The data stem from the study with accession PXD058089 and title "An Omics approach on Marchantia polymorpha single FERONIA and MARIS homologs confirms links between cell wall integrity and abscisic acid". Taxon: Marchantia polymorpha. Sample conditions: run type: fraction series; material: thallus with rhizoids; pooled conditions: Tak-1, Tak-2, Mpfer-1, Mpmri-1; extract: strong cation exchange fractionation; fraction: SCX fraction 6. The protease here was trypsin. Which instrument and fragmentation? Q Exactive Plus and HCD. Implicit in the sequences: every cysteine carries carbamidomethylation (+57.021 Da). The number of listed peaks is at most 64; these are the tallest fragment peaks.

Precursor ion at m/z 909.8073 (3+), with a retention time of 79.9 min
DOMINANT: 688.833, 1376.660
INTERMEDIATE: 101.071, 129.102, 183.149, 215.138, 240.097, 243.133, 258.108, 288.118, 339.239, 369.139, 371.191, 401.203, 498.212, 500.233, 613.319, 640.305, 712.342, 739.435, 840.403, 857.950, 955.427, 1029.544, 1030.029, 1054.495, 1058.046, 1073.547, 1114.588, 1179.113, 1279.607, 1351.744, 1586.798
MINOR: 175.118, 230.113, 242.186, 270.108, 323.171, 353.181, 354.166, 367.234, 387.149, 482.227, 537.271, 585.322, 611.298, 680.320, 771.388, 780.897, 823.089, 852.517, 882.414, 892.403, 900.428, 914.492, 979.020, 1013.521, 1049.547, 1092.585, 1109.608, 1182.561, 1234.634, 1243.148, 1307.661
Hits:
1) IEQELGTEIKPIPPQVDQTIYCR (prob. 99%)
Modified residues: only the fixed ones; Elemental formula: C120H195N31O39S; Monoisotopic mass: 2726.3949 Da; Precursor mass error: +1.9 ppm; Matched intensity: 88%; Bonds covered: 20 of 22; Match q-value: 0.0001; Source protein: RNA helicase (Mp_7g14570, A0AAF6BZL1); Location: 493-515; Organism: Marchantia polymorpha; Measured neutral mass: 2726.400 Da; Order taken from the database: P11-I12, Y21-C22
Annotation: {"101.071": "imm. Q", "175.118": "y(1)", "215.138": "a(2)", "230.113": "int QT", "240.097": "int EQ-H2O", "242.186": "int IK", "243.133": "b(2)", "258.108": "int EQ", "270.108": "int GTE-H2O", "288.118": "int GTE", "323.171": "int PPQ", "339.239": "int IKP", "353.181": "b(3)-H2O", "354.166": "b(3)-NH3", "369.139": "int EQE-H2O", "371.191": "b(3)", "387.149": "int EQE", "401.203": "int ELGT", "482.227": "b(4)-H2O", "498.212": "y(3)", "500.233": "b(4)", "585.322": "a(5)", "611.298": "y(4)", "613.319": "b(5)", "640.305": "y(10)++", "680.320": "y(11)-NH3++", "688.833": "y(11)++", "712.342": "y(5)", "771.388": "b(7)", "840.403": "y(6)", "857.950": "y(14)++", "882.414": "b(8)-H2O", "900.428": "b(8)", "914.492": "y(15)++", "955.427": "y(7)", "979.020": "y(16)++", "1013.521": "b(9)", "1029.544": "y(17)++", "1054.495": "y(8)", "1058.046": "y(18)++", "1114.588": "y(19)++", "1179.113": "y(20)++", "1182.561": "y(9)", "1234.634": "y(21)-NH3++", "1243.148": "y(21)++", "1279.607": "y(10)", "1307.661": "y(22)++", "1351.744": "b(12)", "1376.660": "y(11)", "1586.798": "y(13)"}